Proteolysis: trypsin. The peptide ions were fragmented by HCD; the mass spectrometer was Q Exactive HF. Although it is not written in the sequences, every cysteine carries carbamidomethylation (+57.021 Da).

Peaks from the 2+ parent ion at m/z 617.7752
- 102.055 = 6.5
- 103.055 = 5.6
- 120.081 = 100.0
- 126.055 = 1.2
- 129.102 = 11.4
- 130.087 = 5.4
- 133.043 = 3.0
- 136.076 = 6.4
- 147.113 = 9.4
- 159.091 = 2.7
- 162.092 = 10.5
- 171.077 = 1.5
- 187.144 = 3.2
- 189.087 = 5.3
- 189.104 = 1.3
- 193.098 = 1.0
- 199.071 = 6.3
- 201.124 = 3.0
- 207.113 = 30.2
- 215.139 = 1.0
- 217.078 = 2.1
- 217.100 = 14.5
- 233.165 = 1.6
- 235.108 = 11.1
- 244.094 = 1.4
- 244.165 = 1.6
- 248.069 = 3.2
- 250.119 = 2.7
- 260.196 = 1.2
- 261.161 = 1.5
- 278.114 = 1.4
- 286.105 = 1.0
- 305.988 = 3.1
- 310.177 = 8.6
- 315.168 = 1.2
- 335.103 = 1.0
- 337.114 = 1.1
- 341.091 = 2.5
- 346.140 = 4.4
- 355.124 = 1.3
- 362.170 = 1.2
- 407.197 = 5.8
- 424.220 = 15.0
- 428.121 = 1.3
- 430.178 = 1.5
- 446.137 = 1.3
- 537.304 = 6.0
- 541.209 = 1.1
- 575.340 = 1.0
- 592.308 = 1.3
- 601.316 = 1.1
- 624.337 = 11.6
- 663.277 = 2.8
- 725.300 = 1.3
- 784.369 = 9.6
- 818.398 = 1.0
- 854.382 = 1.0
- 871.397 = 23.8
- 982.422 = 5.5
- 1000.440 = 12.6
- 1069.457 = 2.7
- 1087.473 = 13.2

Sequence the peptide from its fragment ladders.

Converting the precursor at m/z 617.7752 (2+) to neutral mass gives 1233.536 Da.

Starting from water plus a proton (19.018), the y series reads from the C-terminus:
y1 147.113: +128.095 = K
y2 310.177: +163.064 = Y
y3 424.220: +114.043 = N
y4 537.304: +113.084 = L/I
y5 624.337: +87.033 = S
y6 784.369: +160.032 = C(+57.02)
y7 871.397: +87.028 = S
y8 1000.440: +129.043 = E
y9 1087.473: +87.033 = S
Remaining mass between the last y ion and MH+: 147.07 = F

Spectrum assigned to FSESCSLNYK (calc. 1233.534 Da). The mass differences alone cannot distinguish L from I.

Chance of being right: 99%
Explained peaks: 147.113 -> y1, 310.177 -> y2, 424.220 -> y3, 537.304 -> y4, 624.337 -> y5, 784.369 -> y6, 871.397 -> y7, 1000.440 -> y8, 1087.473 -> y9, 235.108 -> b2, 129.102 -> y1-H2O, 130.087 -> y1-NH3, 407.197 -> y3-NH3, 1069.457 -> y9-H2O, 217.100 -> b2-H2O, 346.140 -> b3-H2O, 207.113 -> a2, 201.124 -> SL internal, 248.069 -> SC internal, 250.119 -> NY-CO internal, 278.114 -> NY internal, 315.168 -> SLN internal, 335.103 -> SCS internal, 102.055 -> immonium E, 120.081 -> immonium F, 133.043 -> immonium C(cam), 136.076 -> immonium Y